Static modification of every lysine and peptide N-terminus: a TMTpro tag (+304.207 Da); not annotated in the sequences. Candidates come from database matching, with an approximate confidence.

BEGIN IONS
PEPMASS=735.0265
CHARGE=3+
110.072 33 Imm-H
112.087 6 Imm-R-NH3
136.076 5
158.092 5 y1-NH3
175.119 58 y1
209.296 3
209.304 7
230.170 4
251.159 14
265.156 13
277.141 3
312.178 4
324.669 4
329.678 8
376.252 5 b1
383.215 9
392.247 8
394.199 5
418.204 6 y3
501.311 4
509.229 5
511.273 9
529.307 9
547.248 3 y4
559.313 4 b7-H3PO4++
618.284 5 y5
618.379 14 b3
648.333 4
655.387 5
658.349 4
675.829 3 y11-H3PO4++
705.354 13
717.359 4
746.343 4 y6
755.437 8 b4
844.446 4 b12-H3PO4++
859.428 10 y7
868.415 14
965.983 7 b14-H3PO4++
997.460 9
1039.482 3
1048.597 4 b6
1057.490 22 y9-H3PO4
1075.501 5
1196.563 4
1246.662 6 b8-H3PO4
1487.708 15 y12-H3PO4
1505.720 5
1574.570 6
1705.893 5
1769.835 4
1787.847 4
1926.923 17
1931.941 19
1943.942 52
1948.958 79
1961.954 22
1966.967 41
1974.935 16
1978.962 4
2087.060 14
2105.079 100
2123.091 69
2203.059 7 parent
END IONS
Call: ALEHHRS(ph)EIQAEQDR
Conf.: 99%
Alternative assignments: none in contention
Modifications: phosphorylation on S7
Monoisotopic mass: 2202.0503 Da
Precursor error: +3.3 ppm
Explained intensity: 27%
Backbone bonds with an ion: 10 of 14
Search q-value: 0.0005
Taxon: Homo sapiens
Precursor neutral mass: 2202.058 Da

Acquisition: Species: Homo sapiens. Peptides were generated by digestion with trypsin. Acquired on Q Exactive HF-X. Note that fragments of known charge are reported as if singly charged.